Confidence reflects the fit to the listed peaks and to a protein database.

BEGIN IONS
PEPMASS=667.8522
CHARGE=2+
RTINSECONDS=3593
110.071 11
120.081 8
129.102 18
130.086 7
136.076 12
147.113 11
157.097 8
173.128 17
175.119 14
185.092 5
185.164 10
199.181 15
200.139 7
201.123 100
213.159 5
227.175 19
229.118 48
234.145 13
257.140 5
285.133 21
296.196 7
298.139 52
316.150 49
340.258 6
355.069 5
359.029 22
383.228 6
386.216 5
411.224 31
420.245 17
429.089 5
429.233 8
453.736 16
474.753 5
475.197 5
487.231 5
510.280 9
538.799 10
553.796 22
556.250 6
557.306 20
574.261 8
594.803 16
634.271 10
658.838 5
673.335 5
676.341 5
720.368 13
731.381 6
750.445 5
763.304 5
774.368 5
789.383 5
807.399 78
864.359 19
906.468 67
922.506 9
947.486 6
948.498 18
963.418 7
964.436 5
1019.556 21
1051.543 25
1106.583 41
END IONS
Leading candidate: DLSLVSYHSVSK (confidence 0.99)
Mods: none
Matched intensity: 68%
Protein: alanine transaminase (AXG93_4620s2190, A0A176VX62)
Location: 337-348
Order not shown by the fragments: D1-L2, S9-V10
Marked peaks: y1 at 147.113; y2 at 234.145; y4 at 420.245; y5 at 557.306; y6 at 720.368; y7 at 807.399; y8 at 906.468; y8 2+ at 453.736; y9 at 1019.556; y9 2+ at 510.280; y10 at 1106.583; y10 2+ at 553.796; b2 at 229.118; b3 at 316.150; b4 at 429.233; b11 2+ at 594.803; y1-H2O at 129.102; y1-NH3 at 130.086; y7-H2O at 789.383; b3-H2O at 298.139; b4-H2O at 411.224; a2 at 201.123; internal LV-CO at 185.164; internal LV at 213.159; internal SYHS at 475.197; internal VSYH at 487.231; imm(H) at 110.071; imm(Y) at 136.076

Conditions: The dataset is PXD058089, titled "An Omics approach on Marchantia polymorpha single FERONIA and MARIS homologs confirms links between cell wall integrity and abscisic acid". Sample origin: Marchantia polymorpha. Conditions of this sample: run type: fraction series; material: thallus with rhizoids; pooled conditions: Tak-1, Tak-2, Mpfer-1, Mpmri-1; extract: strong cation exchange fractionation; fraction: SCX fraction 8. Enzyme used for proteolysis: trypsin. Instrument and fragmentation method: Q Exactive Plus, HCD.